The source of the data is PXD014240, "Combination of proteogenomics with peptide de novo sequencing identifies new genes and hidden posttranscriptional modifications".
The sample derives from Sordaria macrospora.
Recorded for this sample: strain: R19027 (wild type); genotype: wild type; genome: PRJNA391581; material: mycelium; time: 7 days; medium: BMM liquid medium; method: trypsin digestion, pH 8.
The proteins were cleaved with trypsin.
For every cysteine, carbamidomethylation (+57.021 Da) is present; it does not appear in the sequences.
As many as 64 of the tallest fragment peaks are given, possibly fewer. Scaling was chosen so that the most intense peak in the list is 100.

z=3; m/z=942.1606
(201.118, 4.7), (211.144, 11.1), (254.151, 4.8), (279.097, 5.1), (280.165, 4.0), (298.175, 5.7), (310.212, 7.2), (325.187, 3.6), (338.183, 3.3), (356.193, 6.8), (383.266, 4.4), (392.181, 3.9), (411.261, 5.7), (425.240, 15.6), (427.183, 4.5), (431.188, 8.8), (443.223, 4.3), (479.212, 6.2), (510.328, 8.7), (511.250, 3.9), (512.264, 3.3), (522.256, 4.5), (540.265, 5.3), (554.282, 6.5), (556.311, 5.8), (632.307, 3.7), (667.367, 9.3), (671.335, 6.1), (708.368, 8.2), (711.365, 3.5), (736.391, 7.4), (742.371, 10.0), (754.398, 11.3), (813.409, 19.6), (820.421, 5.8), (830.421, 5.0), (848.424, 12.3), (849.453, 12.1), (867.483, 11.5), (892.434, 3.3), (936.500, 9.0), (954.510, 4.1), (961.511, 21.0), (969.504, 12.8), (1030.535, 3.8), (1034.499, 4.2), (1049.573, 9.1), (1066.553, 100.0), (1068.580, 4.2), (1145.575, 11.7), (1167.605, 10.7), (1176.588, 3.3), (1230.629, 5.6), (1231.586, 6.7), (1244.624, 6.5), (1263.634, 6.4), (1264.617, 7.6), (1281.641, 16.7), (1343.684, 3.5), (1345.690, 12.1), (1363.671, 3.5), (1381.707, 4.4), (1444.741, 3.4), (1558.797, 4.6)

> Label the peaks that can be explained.
y3	356.193
y4	443.223
y5	556.311
y6	671.335
y7	742.371
y8	813.409
y10	969.504
y11	1066.553
y12	1167.605
y13	1281.641
b3	298.175
b4	411.261
b5	510.328
b7	754.398
b8	867.483
b9	954.510
b12	1345.690
b13	1444.741
y3-H2O	338.183
y13-H2O	1263.634
y13-NH3	1264.617
y14-NH3	1363.671
b3-H2O	280.165
b7-H2O	736.391
a4	383.266
internal PL	211.144
internal PGV	254.151
internal YD	279.097
internal PLV	310.212
internal PGVA	325.187
internal LYD	392.181
internal PLVD	425.240
internal SLYD	479.212
internal PGVAAD	511.250
internal PLVDE	554.282
internal PLVDEL	667.367

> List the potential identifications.
LSPLVDELSLYDVVNTPGVAADLSHIS (very strong)